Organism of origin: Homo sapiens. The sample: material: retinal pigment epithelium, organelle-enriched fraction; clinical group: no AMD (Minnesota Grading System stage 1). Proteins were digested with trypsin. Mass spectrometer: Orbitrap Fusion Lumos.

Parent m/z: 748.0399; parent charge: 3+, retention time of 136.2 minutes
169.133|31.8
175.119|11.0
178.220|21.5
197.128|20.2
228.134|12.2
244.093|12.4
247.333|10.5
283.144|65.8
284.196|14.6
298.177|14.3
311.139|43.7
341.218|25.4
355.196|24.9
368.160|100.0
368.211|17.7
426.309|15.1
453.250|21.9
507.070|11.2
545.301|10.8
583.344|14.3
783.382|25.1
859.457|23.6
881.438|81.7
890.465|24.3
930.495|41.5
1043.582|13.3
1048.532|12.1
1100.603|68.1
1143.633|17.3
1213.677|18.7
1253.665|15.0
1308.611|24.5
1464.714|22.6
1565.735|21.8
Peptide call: FYGIPVTGVLDEETKEWMK
Probability: 90%
Modifications: none
Elemental formula: C104H156N22O31S
Theoretical neutral mass: 2241.1028 Da
Explained intensity: 52%
Bond coverage: 6 of 18
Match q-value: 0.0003
Source protein: Matrix metalloproteinase-15 (MMP15, P51511)
Neutral mass: 2241.098 Da
Peaks accounted for: PV-CO internal 169.133, PV internal 197.128, a2 283.144, PVT internal 298.177, b2 311.139, PVTG internal 355.196, b3 368.160, y13²⁺ 783.382, y15²⁺ 881.438, y10 1308.611, y12 1464.714, y13 1565.735
Probably co-isolated: LGLLGLANSLAIEGR (2+), giving y1 175.119, b3 284.196, y5 545.301, y8 859.457, y9 930.495, y10 1043.582, y11 1100.603